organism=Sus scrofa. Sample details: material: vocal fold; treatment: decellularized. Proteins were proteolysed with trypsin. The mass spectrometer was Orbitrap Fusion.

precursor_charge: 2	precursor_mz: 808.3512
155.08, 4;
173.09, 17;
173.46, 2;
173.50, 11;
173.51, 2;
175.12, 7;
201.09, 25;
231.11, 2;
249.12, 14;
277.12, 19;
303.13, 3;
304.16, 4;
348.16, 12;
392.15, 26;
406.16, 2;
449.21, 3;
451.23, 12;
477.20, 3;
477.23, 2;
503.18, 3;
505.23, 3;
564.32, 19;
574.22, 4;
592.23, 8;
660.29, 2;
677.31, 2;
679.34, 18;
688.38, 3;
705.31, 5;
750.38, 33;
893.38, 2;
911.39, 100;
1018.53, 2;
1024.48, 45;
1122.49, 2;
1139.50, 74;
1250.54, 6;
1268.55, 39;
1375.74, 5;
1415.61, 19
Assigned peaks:
175.12 → y1 +R
304.16 → y2 +E
451.23 → y3 +F
564.32 → y4 +L
679.34 → y5 +D
750.38 → y6 +A
911.39 → y7 +C(cm)
1024.48 → y8 +L
1139.50 → y9 +D
1268.55 → y10 +E
1415.61 → y11 +F
201.09 → b2 +AE
348.16 → b3 +F
592.23 → b5 +ED
705.31 → b6 +L
893.38 → y7-H2O
1250.54 → y10-H2O
574.22 → b5-H2O
173.09 → a2
677.31 → a6
249.12 → internal EF-CO
277.12 → internal EF
392.15 → internal FED
406.16 → internal EFE
505.23 → internal FEDL
Match: AEFEDLC(cm)ADLFER
Confidence in the match: confident
Elemental formula: C70H102N16O26S; Precursor error: +0.4 ppm; Share of listed intensity explained: 91%; Backbone bonds with an ion: 11 of 12; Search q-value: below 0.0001